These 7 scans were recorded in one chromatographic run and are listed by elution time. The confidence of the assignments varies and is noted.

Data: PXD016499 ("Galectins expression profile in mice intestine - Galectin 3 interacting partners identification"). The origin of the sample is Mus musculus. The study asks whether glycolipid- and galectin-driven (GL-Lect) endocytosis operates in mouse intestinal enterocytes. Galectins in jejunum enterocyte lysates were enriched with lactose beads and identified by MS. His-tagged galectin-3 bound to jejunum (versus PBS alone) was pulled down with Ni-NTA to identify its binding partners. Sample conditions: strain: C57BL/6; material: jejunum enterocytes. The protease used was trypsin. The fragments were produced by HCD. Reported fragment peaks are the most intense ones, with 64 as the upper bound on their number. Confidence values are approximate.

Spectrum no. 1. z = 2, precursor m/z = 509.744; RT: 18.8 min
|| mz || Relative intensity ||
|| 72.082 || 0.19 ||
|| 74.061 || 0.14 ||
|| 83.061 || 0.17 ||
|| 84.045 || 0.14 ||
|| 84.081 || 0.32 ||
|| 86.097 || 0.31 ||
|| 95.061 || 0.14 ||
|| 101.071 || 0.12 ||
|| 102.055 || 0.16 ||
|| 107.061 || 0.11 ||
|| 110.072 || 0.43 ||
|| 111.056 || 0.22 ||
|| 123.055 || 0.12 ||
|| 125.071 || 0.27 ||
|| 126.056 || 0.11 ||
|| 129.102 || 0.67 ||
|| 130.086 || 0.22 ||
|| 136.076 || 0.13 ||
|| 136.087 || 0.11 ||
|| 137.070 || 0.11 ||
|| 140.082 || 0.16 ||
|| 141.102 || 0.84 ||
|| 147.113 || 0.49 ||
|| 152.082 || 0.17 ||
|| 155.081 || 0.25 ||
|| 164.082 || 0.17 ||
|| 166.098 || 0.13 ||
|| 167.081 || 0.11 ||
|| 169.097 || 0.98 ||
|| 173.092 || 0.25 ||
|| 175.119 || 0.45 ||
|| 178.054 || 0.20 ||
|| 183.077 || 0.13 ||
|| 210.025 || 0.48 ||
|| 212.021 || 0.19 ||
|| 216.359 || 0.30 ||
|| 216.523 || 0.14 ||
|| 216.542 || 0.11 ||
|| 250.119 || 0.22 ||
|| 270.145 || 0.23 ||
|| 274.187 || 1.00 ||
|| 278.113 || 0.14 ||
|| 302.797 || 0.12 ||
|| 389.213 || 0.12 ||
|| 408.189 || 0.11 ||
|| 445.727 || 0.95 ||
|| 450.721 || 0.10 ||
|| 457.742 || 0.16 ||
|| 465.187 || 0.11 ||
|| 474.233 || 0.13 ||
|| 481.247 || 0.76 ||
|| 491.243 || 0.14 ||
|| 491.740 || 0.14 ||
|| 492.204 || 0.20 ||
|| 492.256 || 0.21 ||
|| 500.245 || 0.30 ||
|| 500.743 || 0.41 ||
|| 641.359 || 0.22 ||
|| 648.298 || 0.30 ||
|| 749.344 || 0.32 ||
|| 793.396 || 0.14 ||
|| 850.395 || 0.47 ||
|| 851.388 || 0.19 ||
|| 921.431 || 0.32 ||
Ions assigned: 175.119: y1 +R, 274.187: y2 +V, 389.213: y3 +D, 648.298: y6 +GSD, 749.344: y7 +T, 850.395: y8 +T, 921.431: y9 +A, 169.097: b2 +PA, 270.145: b3 +T, 141.102: a2, 500.743: precursor-18^2+, 72.082: immonium V, 74.061: immonium T
Hits: {"PATTGSDDVR": "near certain, 99%"}
Mods: none; Theoretical neutral mass: 1017.4727 Da; From protein: Glucose-6-phosphate 1-dehydrogenase X (G6pdx, Q00612); Residues: 276-285; Measured neutral mass: 1017.473 Da; Stretches of unproven order: G5-D7

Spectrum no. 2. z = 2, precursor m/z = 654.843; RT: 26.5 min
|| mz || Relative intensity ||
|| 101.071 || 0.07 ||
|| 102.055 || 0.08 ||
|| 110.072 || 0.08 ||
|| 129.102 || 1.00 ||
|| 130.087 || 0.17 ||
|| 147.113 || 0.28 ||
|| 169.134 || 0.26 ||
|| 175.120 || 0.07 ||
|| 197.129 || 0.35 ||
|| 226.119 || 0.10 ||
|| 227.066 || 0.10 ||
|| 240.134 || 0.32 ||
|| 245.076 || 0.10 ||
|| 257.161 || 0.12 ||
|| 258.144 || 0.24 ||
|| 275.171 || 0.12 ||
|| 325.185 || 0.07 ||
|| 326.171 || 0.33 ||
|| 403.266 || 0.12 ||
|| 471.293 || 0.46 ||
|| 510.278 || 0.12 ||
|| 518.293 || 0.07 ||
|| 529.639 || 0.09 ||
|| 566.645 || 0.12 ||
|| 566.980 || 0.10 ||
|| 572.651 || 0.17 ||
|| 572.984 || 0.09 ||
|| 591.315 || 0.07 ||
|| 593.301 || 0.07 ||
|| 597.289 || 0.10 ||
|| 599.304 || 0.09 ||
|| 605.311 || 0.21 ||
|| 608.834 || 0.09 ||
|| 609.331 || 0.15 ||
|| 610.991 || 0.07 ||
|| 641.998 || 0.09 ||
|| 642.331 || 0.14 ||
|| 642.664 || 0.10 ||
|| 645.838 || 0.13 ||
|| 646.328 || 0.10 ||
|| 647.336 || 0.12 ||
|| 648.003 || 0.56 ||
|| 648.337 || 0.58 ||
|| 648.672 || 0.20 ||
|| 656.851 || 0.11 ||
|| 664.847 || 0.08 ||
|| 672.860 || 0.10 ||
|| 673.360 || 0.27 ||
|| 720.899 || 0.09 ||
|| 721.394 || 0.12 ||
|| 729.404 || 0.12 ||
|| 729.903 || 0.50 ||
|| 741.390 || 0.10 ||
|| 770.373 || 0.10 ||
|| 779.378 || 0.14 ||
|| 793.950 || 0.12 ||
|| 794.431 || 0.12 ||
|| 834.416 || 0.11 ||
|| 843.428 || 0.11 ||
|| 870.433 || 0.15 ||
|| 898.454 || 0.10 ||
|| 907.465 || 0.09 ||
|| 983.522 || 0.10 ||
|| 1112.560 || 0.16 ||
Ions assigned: 147.113: y1 +K, 741.390: y6, 870.433: y7 +E, 983.522: y8 +I, 1112.560: y9 +E, 197.129: b2 +[+26.0157]-VA, 326.171: b3 +E, 129.102: y1-18, 130.087: y1-17, 258.144: y2-18, 169.134: a2, 645.838: precursor-18^2+, 646.328: precursor-17^2+, 102.055: immonium E, 110.072: immonium H
Hits: {"[+26.0157]-VAEIEHAEKEK": "long shot, 30%"}
Measured neutral mass: 1307.671 Da

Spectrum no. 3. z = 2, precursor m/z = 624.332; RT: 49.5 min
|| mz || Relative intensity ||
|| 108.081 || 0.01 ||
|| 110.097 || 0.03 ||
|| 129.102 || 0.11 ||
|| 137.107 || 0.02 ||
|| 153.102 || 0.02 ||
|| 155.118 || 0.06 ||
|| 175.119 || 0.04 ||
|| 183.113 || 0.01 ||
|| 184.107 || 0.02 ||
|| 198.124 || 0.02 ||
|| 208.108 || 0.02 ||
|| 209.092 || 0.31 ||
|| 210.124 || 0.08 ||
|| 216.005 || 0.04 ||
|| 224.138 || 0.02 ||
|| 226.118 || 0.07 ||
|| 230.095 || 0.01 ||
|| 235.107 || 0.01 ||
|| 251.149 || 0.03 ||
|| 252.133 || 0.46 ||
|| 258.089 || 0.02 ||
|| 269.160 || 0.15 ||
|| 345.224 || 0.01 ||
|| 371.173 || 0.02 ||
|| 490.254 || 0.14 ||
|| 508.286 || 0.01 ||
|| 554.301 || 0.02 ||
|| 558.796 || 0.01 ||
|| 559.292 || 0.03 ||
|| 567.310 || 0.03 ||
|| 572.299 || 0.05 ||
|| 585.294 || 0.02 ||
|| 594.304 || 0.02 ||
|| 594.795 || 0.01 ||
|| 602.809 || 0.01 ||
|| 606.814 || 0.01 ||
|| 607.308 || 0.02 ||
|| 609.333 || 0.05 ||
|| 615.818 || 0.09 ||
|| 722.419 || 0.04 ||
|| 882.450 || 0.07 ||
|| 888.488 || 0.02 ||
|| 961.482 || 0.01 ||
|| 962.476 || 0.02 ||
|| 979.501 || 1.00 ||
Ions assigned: 175.119: y1 +R, 345.224: y3 +GL, 508.286: y4 +Y, 609.333: y5 +T, 722.419: y6 +I, 882.450: y7 +C[+57.0215], 979.501: y8 +P, 490.254: y8^2+, 554.301: y9^2+ +K, 269.160: b2 +[+26.0157]-NK, 961.482: y8-18, 962.476: y8-17, 251.149: b2-18, 252.133: b2-17, 615.818: precursor-17^2+, 230.095: int(PC[+57.0215]-28), 258.089: int(PC[+57.0215]), 371.173: int(PC[+57.0215]I)
Hits: {"[+26.0157]-NKPC[+57.0215]ITYGLR": "likely, 70%"}
Measured neutral mass: 1246.649 Da

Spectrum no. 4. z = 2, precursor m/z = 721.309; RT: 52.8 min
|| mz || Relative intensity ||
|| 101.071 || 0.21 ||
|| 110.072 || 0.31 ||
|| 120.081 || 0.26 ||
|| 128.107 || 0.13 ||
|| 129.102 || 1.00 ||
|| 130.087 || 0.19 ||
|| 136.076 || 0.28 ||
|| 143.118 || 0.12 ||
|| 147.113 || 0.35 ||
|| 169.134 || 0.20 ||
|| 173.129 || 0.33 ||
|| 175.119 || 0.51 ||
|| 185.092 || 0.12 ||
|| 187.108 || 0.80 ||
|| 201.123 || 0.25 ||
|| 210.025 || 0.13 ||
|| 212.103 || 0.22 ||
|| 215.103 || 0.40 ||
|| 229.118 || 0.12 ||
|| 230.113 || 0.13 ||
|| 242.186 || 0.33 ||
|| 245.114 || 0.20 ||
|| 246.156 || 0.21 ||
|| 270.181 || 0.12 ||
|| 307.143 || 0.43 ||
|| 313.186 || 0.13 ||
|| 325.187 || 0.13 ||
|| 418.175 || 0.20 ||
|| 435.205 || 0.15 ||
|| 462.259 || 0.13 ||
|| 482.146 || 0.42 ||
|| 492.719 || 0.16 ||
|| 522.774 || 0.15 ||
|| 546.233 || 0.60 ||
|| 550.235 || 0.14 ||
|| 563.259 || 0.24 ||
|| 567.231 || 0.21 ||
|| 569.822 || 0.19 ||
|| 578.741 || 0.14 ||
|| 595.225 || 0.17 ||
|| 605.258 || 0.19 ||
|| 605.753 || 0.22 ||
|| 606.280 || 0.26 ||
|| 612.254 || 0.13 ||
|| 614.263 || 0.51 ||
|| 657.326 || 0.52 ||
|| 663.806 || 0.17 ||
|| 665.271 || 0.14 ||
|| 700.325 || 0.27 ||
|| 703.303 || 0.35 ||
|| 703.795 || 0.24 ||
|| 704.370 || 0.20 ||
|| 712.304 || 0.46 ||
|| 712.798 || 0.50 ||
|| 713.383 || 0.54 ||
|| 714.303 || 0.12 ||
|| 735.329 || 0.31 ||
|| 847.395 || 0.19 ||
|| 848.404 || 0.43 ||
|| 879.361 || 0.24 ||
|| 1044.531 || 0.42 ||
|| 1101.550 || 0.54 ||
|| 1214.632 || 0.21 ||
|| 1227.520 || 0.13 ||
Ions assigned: 147.113: y1 +K, 307.143: y2 +C[+57.0215], 435.205: y3 +Q, 563.259: y4 +Q, 700.325: y5 +H, 847.395: y6 +F, 550.235: y8^2+ +D[+23.9581]I, 578.741: y9^2+ +G, 1227.520: y10 +A, 614.263: y10^2+, 663.806: y11^2+ +V, 215.103: b2 +DV, 482.146: b5 +AGD[+23.9581], 595.225: b6 +I, 879.361: b8 +FH, 129.102: y1-18, 130.087: y1-17, 418.175: y3-17, 546.233: y4-17, 605.258: y10-18^2+, 605.753: y10-17^2+, 187.108: a2, 712.304: precursor-18^2+, 712.798: precursor-17^2+, 101.071: immonium Q, 110.072: immonium H, 120.081: immonium F
Hits: {"DVAGDIFHQQC[+57.0215]K with an aluminium ion in place of three protons (+23.958 Da) (unlocalised)": "very likely, 90%"}
From protein: Glucose-6-phosphate 1-dehydrogenase X (G6pdx, Q00612); Residues: 375-386; Measured neutral mass: 1440.603 Da

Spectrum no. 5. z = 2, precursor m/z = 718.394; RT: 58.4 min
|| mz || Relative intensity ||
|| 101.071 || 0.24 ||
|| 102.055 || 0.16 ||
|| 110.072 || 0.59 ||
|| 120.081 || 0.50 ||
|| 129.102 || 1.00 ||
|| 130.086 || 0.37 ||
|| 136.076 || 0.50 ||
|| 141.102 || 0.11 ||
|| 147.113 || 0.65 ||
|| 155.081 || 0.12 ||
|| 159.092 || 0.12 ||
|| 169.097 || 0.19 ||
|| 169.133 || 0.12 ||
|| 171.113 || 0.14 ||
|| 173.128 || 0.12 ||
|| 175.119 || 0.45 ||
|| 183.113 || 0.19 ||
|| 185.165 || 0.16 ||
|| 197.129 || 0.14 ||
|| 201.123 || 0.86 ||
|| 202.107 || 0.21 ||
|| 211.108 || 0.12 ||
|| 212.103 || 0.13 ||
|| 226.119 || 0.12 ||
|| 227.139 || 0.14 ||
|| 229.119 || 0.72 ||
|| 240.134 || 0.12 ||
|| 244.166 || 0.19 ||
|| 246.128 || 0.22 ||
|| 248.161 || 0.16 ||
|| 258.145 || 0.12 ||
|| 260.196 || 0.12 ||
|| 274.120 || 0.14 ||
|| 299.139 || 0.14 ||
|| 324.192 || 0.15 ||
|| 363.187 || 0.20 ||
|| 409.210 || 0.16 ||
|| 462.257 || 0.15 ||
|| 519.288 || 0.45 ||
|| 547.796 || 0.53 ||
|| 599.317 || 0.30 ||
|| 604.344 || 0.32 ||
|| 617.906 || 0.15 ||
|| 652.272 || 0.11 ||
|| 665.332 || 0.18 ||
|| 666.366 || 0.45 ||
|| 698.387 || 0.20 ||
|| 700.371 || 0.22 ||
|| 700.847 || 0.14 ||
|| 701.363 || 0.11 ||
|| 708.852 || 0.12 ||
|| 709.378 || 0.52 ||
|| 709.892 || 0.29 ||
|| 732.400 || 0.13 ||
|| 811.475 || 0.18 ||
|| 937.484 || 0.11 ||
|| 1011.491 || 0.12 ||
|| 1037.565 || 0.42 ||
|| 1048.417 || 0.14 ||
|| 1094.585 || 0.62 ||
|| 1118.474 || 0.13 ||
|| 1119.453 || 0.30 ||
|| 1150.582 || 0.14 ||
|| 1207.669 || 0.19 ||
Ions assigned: 147.113: y1 +K, 363.187: y3 +SE, 462.257: y4 +V, 599.317: y5 +H, 698.387: y6 +V, 811.475: y7 +L, 1037.565: y9 +PE, 519.288: y9^2+, 1094.585: y10 +G, 547.796: y10^2+, 1207.669: y11 +L, 604.344: y11^2+, 229.119: b2 +EV, 129.102: y1-18, 130.086: y1-17, 258.145: y2-18, 211.108: b2-18, 324.192: b3-18, 102.055: a1, 201.123: a2, 155.081: int(GP), 171.113: int(LG), 110.072: immonium H
Hits: {"EVLGPELVHVSEK": "near certain, 99%"}
Mods: none; Theoretical neutral mass: 1434.7718 Da; From protein: Disks large homolog 1 (Dlg1, Q811D0); Residues: 128-140; Measured neutral mass: 1434.773 Da; Termini: one end was not made by the enzyme; Stretches of unproven order: E1-V2, P5-E6, S11-E12

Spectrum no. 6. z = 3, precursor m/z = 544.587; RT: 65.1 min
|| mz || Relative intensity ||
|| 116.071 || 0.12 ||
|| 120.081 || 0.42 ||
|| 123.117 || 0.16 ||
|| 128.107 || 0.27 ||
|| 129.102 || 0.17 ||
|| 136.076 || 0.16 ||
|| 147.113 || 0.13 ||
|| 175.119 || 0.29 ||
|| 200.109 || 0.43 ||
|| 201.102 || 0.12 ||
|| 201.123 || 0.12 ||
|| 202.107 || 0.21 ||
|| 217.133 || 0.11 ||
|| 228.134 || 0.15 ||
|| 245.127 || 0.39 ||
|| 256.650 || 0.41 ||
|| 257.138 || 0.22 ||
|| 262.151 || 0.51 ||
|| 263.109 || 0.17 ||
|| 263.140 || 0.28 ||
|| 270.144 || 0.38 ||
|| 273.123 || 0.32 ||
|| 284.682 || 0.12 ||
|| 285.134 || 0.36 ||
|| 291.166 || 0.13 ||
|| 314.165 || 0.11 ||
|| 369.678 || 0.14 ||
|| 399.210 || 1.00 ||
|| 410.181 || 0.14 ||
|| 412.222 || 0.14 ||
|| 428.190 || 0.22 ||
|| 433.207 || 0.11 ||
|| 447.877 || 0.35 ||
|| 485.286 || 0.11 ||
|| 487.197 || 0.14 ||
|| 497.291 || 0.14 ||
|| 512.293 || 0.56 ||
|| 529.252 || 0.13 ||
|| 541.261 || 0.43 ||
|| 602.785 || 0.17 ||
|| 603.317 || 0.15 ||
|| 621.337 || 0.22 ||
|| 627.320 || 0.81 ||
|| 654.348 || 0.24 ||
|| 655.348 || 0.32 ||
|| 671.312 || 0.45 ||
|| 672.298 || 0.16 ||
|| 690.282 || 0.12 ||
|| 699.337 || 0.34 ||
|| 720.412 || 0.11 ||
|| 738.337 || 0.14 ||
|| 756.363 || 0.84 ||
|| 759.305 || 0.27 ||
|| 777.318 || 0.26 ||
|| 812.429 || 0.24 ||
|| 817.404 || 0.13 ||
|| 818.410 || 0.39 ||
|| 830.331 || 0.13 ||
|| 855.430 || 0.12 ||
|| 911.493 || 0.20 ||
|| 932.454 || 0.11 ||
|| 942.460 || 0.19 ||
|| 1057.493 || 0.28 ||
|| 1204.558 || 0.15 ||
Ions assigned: 175.119: y1 +R, 262.151: y2 +S, 399.210: y3 +H, 200.109: y3^2+, 512.293: y4 +I, 256.650: y4^2+, 627.320: y5 +D, 314.165: y5^2+, 756.363: y6 +E, 855.430: y7 +V, 942.460: y8 +S, 1057.493: y9 +D, 529.252: y9^2+, 1204.558: y10 +F, 602.785: y10^2+, 671.312: y11^2+ +H, 447.877: y11^3+, 428.190: b3 +[+42.0106]-TFH, 690.282: b5 +FD, 777.318: b6 +S, 245.127: y2-17, 369.678: y6-18^2+, 273.123: b2-18, 410.181: b3-18, 759.305: b6-18, 116.071: a1, 263.140: a2, 257.138: int(FH-28), 285.134: int(FH), 487.197: int(HFDS), 120.081: immonium F
Hits: {"[+42.0106]-TFHFDSVEDIHSR": "very likely, 85%"}
Mods: acetylation on the N-terminus; Theoretical neutral mass: 1630.7376 Da; From protein: Leukocyte elastase inhibitor A (Serpinb1a, Q9D154); Residues: 57-69; Measured neutral mass: 1630.739 Da; Stretches of unproven order: T1-F2

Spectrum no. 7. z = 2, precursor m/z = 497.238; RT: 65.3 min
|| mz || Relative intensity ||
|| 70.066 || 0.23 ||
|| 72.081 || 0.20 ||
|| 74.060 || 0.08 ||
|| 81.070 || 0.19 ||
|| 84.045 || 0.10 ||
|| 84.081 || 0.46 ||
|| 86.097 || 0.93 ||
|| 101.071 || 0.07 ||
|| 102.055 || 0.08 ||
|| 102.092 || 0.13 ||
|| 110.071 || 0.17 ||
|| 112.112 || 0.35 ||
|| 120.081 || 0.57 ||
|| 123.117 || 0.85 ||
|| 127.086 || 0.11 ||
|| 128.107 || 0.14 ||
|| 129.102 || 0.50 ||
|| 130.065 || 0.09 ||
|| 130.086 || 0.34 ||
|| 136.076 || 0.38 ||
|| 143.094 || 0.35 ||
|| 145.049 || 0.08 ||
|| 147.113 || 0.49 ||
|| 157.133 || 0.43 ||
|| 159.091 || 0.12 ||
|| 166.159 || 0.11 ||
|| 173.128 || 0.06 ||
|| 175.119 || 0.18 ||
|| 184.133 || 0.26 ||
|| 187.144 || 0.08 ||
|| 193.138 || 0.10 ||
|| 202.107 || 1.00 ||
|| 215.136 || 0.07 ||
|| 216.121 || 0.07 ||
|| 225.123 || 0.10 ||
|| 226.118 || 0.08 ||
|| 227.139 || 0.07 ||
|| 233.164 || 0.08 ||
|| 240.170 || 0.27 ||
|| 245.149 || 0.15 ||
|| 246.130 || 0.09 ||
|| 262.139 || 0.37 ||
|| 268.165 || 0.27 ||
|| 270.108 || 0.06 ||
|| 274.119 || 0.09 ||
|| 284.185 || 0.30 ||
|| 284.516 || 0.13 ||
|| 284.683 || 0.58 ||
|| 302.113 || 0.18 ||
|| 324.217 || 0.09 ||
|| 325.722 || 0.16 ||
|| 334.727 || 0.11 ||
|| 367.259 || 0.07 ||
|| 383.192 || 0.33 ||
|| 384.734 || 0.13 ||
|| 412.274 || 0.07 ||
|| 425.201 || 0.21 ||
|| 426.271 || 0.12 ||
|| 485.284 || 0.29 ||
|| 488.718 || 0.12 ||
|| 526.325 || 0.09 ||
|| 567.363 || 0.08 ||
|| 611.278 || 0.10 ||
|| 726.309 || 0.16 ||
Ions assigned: 147.113: y1 +K, 262.139: y2 +D, 425.201: y3 +Y, 611.278: y4 +W, 726.309: y5 +D, 268.165: b2 +[+26.0157]-IQ, 383.192: b3 +D, 129.102: y1-18, 130.086: y1-17, 112.112: a1, 240.170: a2, 488.718: precursor-17^2+, 84.045: immonium Q-17, 84.081: immonium K-17, 86.097: immonium L/I, 101.071: immonium Q, 136.076: immonium Y, 159.091: immonium W
Hits: {"[+26.0157]-IQDWYDK": "very likely, 90%"}
Mods: an acetaldehyde adduct on the N-terminus; Theoretical neutral mass: 992.4603 Da; From protein: Keratin, type I cytoskeletal 9 (KRT9, P35527); Residues: 185-191; Measured neutral mass: 992.461 Da; Stretches of unproven order: I1-Q2